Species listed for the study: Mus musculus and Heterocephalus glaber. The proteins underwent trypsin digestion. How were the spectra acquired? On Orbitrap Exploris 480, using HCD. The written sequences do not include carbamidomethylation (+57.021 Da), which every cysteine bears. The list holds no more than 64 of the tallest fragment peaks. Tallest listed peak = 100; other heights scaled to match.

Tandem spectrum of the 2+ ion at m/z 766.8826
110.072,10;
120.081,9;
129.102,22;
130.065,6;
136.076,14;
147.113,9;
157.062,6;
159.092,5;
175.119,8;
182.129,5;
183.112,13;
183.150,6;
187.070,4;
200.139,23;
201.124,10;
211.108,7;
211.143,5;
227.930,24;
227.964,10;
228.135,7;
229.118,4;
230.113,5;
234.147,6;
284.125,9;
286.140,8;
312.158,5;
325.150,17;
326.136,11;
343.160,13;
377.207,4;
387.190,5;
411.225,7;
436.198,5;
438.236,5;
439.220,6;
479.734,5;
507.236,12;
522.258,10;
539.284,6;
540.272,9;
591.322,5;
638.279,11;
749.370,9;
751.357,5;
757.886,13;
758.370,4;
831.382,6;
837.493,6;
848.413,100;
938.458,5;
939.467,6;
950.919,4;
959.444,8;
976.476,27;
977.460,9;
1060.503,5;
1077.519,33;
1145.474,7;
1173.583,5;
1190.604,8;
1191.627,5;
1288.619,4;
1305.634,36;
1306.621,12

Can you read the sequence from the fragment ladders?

With m/z 766.8826 and charge 2+, the precursor has a neutral mass of 1531.751 Da.

y ladder from the C-terminus, baseline water + proton = 19.018:
y1 175.119: +156.101 = R
y3 436.198: +261.079 = perhaps C(+57.02) + T, or M(+15.99) + N (order unknown)
y4 507.236: +71.038 = A
y5 638.279: +131.043 = M
y6 751.357: +113.078 = L/I
y7 848.413: +97.056 = P
y8 976.476: +128.063 = Q
y9 1077.519: +101.043 = T
y10 1190.604: +113.085 = L/I
y11 1305.634: +115.030 = D
Step from the last y ion to MH+: 227.12 = perhaps A + R, or L/I + N, or Q + V (order unknown)

b-ion series, N-terminus onward, starting at 1.007 (a proton):
b2 228.135: +227.128 = perhaps A + R, or L/I + N, or Q + V (order unknown)
b3 343.160: +115.025 = D

Combined: {227.128}DLTQPLMA{261.079}R. These steps give only the mass of each gap. Leu and Ile weigh the same, so both are written L.

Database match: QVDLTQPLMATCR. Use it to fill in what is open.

QV weighs 227.127, for the gap of 227.128.
TC(+57.02) weighs 261.078, for the gap of 261.079.
Peptide mass: 1531.749 Da (calculated).

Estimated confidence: 0.99
Identified fragments: 175.12 -> y1, 183.15 -> int(PL-CO), 200.14 -> a2, 201.12 -> int(DL-CO), 211.11 -> b2-NH3, 211.14 -> int(PL), 228.14 -> b2, 229.12 -> int(DL), 230.11 -> int(TQ), 325.15 -> b3-H2O, 326.14 -> b3-NH3, 343.16 -> b3, 436.20 -> y3, 438.24 -> b4-H2O, 439.22 -> b4-NH3, 479.73 -> y8-H2O++, 507.24 -> y4, 539.28 -> b5-H2O, 540.27 -> b5-NH3, 638.28 -> y5, 751.36 -> y6, 757.89 -> precursor-H2O++, 758.37 -> precursor-NH3++, 831.38 -> y7-NH3, 848.41 -> y7, 959.44 -> y8-NH3, 976.48 -> y8, 1060.50 -> y9-NH3, 1077.52 -> y9, 1173.58 -> y10-NH3, 1190.60 -> y10, 1305.63 -> y11